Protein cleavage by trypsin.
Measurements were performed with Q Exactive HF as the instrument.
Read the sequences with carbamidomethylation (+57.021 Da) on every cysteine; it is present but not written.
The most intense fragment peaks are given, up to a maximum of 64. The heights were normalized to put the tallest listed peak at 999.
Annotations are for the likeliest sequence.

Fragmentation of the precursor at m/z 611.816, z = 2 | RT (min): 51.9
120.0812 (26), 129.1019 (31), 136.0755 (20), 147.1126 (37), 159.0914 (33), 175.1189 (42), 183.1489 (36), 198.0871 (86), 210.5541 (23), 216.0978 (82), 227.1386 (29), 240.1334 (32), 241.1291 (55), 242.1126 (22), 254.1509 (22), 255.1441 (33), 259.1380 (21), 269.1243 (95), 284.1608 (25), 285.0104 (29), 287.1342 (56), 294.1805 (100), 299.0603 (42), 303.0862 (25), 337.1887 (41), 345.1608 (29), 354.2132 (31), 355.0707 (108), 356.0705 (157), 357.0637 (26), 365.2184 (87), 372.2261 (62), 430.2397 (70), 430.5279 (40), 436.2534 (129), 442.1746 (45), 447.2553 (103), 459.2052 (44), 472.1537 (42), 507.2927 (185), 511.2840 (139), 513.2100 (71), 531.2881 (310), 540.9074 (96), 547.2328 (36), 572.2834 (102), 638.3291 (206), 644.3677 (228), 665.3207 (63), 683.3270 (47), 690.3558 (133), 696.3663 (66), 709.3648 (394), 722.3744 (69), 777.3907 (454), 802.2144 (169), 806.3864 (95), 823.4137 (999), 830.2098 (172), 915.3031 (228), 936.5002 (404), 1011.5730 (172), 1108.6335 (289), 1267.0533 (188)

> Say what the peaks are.
147.1126 [y1], 294.1805 [y2], 365.2184 [y3], 436.2534 [y4], 507.2927 [y5], 638.3291 [y6], 709.3648 [y7], 823.4137 [y8], 936.5002 [y9], 216.0978 [b3], 287.1342 [b4], 129.1019 [y1-H2O], 806.3864 [y8-NH3], 198.0871 [b3-H2O], 269.1243 [b4-H2O], 259.1380 [a4], 345.1608 [internal AMAA], 120.0812 [imm(F)]

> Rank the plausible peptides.
AGSALNAMAAAFK
Confidence in the match: 99%